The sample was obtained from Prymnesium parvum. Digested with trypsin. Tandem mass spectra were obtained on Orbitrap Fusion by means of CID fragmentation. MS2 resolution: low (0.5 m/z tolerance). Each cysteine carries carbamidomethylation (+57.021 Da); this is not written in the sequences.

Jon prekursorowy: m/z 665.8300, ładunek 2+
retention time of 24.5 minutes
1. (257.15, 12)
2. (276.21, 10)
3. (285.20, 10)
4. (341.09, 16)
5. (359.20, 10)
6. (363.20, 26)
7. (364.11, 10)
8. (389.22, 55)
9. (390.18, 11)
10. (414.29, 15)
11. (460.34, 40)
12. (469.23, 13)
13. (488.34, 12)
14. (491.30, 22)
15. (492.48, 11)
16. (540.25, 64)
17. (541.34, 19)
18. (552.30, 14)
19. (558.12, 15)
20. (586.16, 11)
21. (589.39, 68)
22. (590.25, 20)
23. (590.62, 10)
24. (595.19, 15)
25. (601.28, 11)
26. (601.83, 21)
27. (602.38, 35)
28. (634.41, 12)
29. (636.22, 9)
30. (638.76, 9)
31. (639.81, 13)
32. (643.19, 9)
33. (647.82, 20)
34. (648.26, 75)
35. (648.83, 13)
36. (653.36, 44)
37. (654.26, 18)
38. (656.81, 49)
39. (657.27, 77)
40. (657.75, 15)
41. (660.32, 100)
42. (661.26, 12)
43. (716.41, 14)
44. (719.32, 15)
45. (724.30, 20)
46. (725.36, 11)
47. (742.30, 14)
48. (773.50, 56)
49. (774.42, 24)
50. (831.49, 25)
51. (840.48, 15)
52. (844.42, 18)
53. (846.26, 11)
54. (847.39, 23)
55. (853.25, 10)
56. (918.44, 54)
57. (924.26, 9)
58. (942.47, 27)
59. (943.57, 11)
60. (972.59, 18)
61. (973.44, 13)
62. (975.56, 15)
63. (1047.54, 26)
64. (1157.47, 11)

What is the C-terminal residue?
That is lysine (K).

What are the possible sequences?
ETQQALAEANQK
Probability correct: 99%

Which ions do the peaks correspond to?
389.22 (y3), 460.34 (y4), 589.39 (y5), 660.32 (y6), 773.50 (y7), 844.42 (y8), 972.59 (y9), 359.20 (b3), 942.47 (b9), 257.15 (y2-H2O), 341.09 (b3-H2O), 469.23 (b4-H2O), 540.25 (b5-H2O), 653.36 (b6-H2O), 724.30 (b7-H2O), 657.27 (p-H2O++), 390.18 (y3 M+1), 590.25 (y5 M+1), 654.26 (b6-H2O M+1), 661.26 (y6 M+1), 774.42 (y7 M+1), 943.57 (b9 M+1), 973.44 (y9 M+1)

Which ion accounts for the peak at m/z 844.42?
The m/z 844.42 peak is y8, meaning the last 8 residues (ALAEANQK), charge 1+.

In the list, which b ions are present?
b3 and b9.